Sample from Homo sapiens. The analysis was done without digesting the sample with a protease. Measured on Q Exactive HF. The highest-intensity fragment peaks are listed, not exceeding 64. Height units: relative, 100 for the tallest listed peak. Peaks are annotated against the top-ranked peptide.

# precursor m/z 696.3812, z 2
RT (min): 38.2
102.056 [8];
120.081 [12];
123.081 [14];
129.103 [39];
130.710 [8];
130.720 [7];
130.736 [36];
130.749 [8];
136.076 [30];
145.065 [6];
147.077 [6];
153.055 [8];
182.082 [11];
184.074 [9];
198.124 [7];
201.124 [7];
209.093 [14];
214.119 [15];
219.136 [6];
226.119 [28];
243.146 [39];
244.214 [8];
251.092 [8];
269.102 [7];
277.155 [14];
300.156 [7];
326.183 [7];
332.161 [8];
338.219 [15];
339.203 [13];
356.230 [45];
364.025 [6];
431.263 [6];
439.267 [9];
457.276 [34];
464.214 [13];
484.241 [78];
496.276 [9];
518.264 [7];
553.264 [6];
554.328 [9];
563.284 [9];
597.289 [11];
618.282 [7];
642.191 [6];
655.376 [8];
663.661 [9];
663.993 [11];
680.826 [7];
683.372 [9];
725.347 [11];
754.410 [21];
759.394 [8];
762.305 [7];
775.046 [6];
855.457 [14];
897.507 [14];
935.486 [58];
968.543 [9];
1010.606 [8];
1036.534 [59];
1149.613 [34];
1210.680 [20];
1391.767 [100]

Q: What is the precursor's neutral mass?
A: Neutral mass = 2 × (m/z − 1.00728) = 1390.748 Da.

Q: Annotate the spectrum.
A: 182.082 (y1); 597.289 (y5); 725.347 (y6); 935.486 (y8); 1036.534 (y9); 1149.613 (y10); 243.146 (b2); 356.230 (b3); 457.276 (b4); 554.328 (b5); 1010.606 (b9); 1210.680 (b11); 226.119 (b2-NH3); 338.219 (b3-H2O); 339.203 (b3-NH3); 439.267 (b4-H2O); 683.372 (internal PIQSKE); 102.056 (imm. E); 136.076 (imm. Y)

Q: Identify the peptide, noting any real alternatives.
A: NKITPIQSKEAY - very strong

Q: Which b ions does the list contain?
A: b2, b3, b4, b5, b9 and b11.

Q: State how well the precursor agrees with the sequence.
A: Computed m/z 696.3801, giving +1.6 ppm error.